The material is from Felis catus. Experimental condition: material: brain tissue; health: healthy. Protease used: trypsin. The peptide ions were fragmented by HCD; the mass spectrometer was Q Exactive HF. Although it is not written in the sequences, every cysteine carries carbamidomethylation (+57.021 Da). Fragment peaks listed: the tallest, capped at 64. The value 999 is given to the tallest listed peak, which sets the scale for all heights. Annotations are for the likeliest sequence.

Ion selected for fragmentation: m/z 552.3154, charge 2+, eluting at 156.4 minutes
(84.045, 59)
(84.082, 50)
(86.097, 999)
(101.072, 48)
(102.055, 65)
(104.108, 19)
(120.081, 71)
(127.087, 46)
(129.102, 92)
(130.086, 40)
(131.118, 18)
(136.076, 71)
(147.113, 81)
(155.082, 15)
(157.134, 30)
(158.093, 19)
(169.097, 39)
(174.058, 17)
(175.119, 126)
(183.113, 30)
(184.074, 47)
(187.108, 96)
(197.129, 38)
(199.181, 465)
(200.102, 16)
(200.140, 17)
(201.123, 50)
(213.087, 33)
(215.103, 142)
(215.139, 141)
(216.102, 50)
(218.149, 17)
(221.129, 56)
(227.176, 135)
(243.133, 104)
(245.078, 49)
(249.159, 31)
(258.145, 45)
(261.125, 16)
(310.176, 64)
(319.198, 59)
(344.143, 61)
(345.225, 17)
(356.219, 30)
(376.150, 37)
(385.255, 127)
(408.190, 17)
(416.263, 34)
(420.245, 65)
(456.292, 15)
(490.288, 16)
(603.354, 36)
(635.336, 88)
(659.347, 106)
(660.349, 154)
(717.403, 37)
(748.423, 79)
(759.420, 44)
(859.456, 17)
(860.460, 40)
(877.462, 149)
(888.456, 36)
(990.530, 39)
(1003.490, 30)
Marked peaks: 84.045 (imm. E-H2O), 84.082 (imm. K-NH3), 86.097 (imm. L/I), 101.072 (imm. Q), 102.055 (imm. E), 129.102 (y1-H2O), 130.086 (y1-NH3), 147.113 (y1), 199.181 (a2), 200.140 (y2-H2O), 201.123 (y2-NH3), 215.139 (int(IE-CO)), 218.149 (y2), 227.176 (b2), 243.133 (int(IE)), 319.198 (y3), 356.219 (b3), 420.245 (y4), 635.336 (y6), 748.423 (y7), 859.456 (y8-H2O), 877.462 (y8)
Match: IIELSQTTAK (99%)
Mods: none; Formula: C48H86N12O17; Cleavages seen: 7 of 9; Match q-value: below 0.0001; Protein's organism: Felis catus; Precursor neutral mass: 1102.616 Da; Residues the ladder does not order: S5-Q6